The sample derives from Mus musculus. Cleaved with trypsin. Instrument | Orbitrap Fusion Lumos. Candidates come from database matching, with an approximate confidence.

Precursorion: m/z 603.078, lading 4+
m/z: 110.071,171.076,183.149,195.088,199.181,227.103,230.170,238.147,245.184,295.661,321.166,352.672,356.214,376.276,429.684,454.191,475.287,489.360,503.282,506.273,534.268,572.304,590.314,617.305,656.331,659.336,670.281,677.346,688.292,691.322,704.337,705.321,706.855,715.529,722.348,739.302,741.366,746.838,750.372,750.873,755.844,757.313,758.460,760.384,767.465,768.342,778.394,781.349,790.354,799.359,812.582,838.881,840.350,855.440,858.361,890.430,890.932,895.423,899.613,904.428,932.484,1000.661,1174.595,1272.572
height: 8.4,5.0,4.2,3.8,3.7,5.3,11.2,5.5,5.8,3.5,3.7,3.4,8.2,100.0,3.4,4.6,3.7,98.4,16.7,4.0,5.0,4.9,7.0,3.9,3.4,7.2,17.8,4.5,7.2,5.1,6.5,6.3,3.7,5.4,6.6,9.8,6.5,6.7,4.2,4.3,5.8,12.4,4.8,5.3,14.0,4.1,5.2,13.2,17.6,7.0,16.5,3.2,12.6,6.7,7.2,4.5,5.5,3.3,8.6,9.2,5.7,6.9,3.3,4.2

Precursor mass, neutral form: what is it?
The calculation (m/z − 1.00728) × 4 returns 2408.283 Da.

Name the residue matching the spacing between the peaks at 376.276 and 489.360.
That is a gap of 113.084, so it matches leucine or isoleucine (L/I) (residue mass 113.084).

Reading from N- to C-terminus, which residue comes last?
Lysine, written K.

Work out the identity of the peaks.
376.276 y1
489.360 y2
245.184 y2^2
715.529 y4
812.582 y5
899.613 y6
1000.661 y7
767.465 y12^2
454.191 b2
688.292 b4
1272.572 b10
705.321 b11^2
755.844 b12^2
799.359 b13^2
904.428 b15^2
758.460 y12-18^2
356.214 b2-98
503.282 b3-98
590.314 b4-98
670.281 b4-18
677.346 b5-98
757.313 b5-18
778.394 b6-98
858.361 b6-18
1174.595 b10-98
656.331 b11-98^2
706.855 b12-98^2
746.838 b12-18^2
750.372 b13-98^2
790.354 b13-18^2
838.881 b14-18^2
855.440 b15-98^2
895.423 b15-18^2
195.088 internal-GH
227.103 internal-PE
534.268 internal-PELGH
110.071 immonium H
230.170 whole tag
750.873 b13-98^2 isotope

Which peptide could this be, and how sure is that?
{"[+229.1629]-GS[+79.9663]FSSTPELGHTSPLLLK[+229.1629]": 0.99}

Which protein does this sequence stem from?
Cardiomyopathy-associated protein 5 (Cmya5, E9QLJ0), residues 1018 to 1035.

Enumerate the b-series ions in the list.
b2, b4, b10, b11, b12, b13 and b15.

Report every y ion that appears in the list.
y1, y2, y4, y5, y6, y7 and y12.